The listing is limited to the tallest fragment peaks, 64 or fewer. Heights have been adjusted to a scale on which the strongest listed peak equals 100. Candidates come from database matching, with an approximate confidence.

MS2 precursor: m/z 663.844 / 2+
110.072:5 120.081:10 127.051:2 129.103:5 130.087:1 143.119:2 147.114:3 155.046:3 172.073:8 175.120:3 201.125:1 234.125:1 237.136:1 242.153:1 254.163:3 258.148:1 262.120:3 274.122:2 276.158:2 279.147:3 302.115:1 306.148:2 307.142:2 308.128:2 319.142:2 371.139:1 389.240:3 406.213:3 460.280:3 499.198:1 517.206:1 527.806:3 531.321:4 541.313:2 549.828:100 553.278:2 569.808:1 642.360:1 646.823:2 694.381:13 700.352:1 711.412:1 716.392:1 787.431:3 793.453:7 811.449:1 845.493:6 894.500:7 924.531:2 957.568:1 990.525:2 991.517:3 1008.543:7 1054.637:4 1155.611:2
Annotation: {"y1 +K": 147.114, "y2 +E": 276.158, "y3 +L": 389.240, "y4 +A": 460.280, "y5 +A": 531.321, "y6 +Y": 694.381, "y7 +V": 793.453, "y8 +T": 894.500, "y9 +N": 1008.543, "y10 +F": 1155.611, "b2 +GN": 172.073, "b3 +F": 319.142, "y1-H2O": 129.103, "y1-NH3": 130.087, "y2-H2O": 258.148, "y9-H2O": 990.525, "y9-NH3": 991.517, "b2-NH3": 155.046, "b3-NH3": 302.115, "b5-NH3": 517.206, "int YAA": 306.148, "imm(F)": 120.081}
Rank 1: GNFNTVYAALEK (0.99)
Chemical formula: C60H91N15O19
Calculated monoisotopic mass: 1325.6616 Da
Bond coverage: 10 of 11
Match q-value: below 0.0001
From protein: SGNH/GDSL hydrolase family protein (C3Y92_00185, A0A4P6HF74)
Location: 288-299

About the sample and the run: Sample conditions: material: cells; genotype: wild type; treatment: electron donor: ethanol; dose: 20 mM; medium: sulfate basal medium with cobalt and vitamin B12; time: mid-exponential phase. The peptides come from proteins digested with trypsin. Spectra were acquired by HCD fragmentation; the instrument was Orbitrap Exploris 480.